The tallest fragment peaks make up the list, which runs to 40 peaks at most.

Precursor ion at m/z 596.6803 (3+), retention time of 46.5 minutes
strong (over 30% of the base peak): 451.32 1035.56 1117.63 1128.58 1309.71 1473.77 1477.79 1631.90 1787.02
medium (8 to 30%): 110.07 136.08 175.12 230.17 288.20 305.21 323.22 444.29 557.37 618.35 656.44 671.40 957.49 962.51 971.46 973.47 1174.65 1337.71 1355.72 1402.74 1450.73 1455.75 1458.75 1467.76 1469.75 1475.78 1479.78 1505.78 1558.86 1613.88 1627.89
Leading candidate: [TMTpro]-RIVQNSN[Deamidated]GYK[TMTpro]
Match probability: 0.35
Not ruled out: none of these (0.65)
Ions assigned:
  136.08 Imm-Y
  305.21 cleaved tag
  451.32 y1
  557.37 b2-NH3
  656.44 b3-NH3
  671.40 y3
  1117.63 b7
  1174.65 b8
  1309.71 y9-H2O
  1337.71 b9

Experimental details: Sample source (organism): Mus musculus. Experimental condition: material: chondrocytes; extract: total protein (unenriched); fraction: 09. Cleaved with trypsin. Instrument: Orbitrap Fusion Lumos.